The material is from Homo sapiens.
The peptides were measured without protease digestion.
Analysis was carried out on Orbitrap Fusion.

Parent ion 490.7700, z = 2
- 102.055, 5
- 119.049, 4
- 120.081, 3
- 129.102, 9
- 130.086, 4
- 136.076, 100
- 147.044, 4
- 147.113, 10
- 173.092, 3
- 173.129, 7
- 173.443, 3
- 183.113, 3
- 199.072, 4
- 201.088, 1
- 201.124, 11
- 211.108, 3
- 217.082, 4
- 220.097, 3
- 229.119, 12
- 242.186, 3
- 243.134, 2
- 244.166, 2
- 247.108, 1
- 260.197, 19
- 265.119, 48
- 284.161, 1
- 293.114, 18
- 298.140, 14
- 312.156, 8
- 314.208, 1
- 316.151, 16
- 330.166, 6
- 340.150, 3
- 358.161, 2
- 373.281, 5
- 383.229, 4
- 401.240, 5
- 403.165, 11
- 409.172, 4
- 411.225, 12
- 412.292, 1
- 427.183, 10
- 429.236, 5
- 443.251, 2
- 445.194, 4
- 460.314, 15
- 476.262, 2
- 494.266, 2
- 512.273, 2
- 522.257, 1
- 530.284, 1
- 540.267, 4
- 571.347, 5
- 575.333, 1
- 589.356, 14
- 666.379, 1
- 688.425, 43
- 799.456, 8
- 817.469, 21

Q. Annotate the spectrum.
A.
m/z 102.055: imm E
m/z 129.102: y1-H2O
m/z 130.086: y1-NH3
m/z 136.076: imm Y
m/z 147.113: y1
m/z 173.129: internal SI-CO
m/z 183.113: internal SI-H2O
m/z 199.072: internal ES-H2O
m/z 201.124: internal SI
m/z 211.108: internal EV-H2O
m/z 217.082: internal ES
m/z 229.119: internal EV
m/z 242.186: y2-H2O
m/z 260.197: y2
m/z 265.119: a2
m/z 293.114: b2
m/z 298.140: internal VES-H2O
m/z 312.156: internal ESI-H2O
m/z 314.208: internal SIL
m/z 316.151: internal VES
m/z 330.166: internal ESI
m/z 340.150: internal EVE-H2O
m/z 358.161: internal EVE
m/z 373.281: y3
m/z 429.236: internal VESI
m/z 443.251: internal ESIL
m/z 445.194: internal EVES
m/z 460.314: y4
m/z 571.347: y5-H2O
m/z 589.356: y5
m/z 688.425: y6
m/z 799.456: y7-H2O
m/z 817.469: y7

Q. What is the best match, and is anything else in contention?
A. YEVESILK (confidence 99%)

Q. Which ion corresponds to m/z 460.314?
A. It is y4 at m/z 460.314: the last 4 residues (SILK), charge 1+.

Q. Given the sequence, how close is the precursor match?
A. The m/z should be 490.7686 in theory, so the error is +2.9 ppm.